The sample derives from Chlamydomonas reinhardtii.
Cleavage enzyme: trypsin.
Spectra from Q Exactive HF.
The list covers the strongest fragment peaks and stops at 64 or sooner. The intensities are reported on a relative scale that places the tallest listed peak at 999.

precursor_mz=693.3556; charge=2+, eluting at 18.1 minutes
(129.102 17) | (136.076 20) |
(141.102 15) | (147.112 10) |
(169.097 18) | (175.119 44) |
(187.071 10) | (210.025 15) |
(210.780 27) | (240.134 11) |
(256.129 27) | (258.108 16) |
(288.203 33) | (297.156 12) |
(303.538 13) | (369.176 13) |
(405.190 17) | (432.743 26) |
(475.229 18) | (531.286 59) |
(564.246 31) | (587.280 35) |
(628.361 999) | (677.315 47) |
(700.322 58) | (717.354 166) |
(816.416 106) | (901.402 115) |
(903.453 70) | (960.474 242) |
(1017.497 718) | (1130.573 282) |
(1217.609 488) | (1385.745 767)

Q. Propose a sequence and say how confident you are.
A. APSLGGSVGEGGEIR (prob. 0.99)

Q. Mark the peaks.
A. a2 at 141.102, b2 at 169.097, y1 at 175.119, internal-GE at 187.071, b3 at 256.129, y2 at 288.203, y5 at 531.286, y7-17 at 700.322, y7 at 717.354, y8 at 816.416, y9 at 903.453, y10 at 960.474, y11 at 1017.497, y12 at 1130.573, y13 at 1217.609

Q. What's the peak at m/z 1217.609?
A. m/z 1217.609 represents y13, namely the last 13 residues (SLGGSVGEGGEIR), charge 1+.

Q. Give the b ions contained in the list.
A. b2 and b3.

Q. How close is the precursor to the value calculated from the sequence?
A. Since the calculated m/z is 693.3546, the error works out to +1.4 ppm.